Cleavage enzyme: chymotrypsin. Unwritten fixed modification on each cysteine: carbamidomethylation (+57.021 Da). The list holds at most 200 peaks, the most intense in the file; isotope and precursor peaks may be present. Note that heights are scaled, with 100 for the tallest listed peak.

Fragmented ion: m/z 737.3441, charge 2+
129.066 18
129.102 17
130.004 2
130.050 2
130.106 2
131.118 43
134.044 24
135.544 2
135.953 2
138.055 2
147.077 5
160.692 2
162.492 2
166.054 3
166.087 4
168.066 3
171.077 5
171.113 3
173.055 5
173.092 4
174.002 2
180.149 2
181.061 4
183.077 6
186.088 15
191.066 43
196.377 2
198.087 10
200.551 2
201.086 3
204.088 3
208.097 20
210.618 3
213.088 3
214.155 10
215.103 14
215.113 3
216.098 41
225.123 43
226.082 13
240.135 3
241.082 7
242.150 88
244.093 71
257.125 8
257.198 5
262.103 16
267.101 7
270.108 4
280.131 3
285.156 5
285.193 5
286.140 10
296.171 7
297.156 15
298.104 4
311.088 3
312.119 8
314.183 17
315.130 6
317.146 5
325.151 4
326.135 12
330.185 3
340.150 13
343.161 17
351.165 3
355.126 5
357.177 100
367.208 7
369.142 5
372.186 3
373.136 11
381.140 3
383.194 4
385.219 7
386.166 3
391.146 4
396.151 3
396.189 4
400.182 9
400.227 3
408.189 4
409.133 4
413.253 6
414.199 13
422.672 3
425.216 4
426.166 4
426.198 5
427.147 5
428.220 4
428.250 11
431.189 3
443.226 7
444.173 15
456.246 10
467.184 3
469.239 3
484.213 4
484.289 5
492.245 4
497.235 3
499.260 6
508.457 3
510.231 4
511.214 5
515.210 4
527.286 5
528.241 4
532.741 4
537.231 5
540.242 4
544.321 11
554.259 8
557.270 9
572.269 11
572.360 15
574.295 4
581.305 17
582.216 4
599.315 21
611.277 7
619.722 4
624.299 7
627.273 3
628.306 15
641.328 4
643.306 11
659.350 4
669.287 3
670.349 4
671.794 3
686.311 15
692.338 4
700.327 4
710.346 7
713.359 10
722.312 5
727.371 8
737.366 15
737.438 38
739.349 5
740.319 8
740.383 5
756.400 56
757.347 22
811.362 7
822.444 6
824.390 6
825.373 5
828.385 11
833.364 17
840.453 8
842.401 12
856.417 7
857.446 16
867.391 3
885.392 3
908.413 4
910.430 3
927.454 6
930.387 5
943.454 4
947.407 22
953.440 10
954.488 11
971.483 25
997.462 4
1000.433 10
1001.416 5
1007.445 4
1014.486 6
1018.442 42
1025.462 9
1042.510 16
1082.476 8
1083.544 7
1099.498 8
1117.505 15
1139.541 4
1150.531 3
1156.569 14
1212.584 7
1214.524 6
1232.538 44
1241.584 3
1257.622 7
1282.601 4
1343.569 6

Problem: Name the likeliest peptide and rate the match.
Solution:
#1 IQDVANKANEEAGD (secure)

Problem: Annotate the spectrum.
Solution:
357.177  b3
242.150  b2
244.093  y3-H2O
1232.538  y12
191.066  y2
225.123  b2-NH3
1018.442  y10
134.044  y1
947.407  y9
129.066  internal-AG
833.364  y8
314.183  internal-ANK
343.161  internal-QDV
262.103  y3
1117.505  y11
444.173  internal-ANEE
186.088  internal-AN
215.103  internal-DV
414.199  internal-QDVA
340.150  b3-NH3
373.136  y4-H2O
428.250  a4
286.140  internal-DVA
456.246  b4
214.155  a2
1000.433  y10-H2O
400.182  internal-DVAN
1099.498  y11-H2O
840.453  b8
385.219  internal-ANKA
443.226  internal-KANE
1212.584  b11
624.299  b6-NH3
1083.544  b10
315.130  internal-ANE
822.444  b8-H2O
1214.524  y12-H2O
1343.569  y13-NH3
413.253  internal-VANK
183.077  internal-EA-H2O
930.387  y9-NH3
527.286  b5
285.156  internal-VAN
173.055  y2-H2O
1001.416  y10-NH3
173.092  internal-EA-CO
641.328  b6
391.146  y4
469.239  b9-NH3++
671.794  y13-H2O++
201.086  internal-EA
171.113  internal-VA

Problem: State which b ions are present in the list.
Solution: b2, b3, b4, b5, b6, b8, b10 and b11.

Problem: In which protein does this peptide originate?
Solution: Chaperonin homolog Hsp-60, mitochondrial (hsp-60, P50140), residues 89 to 102.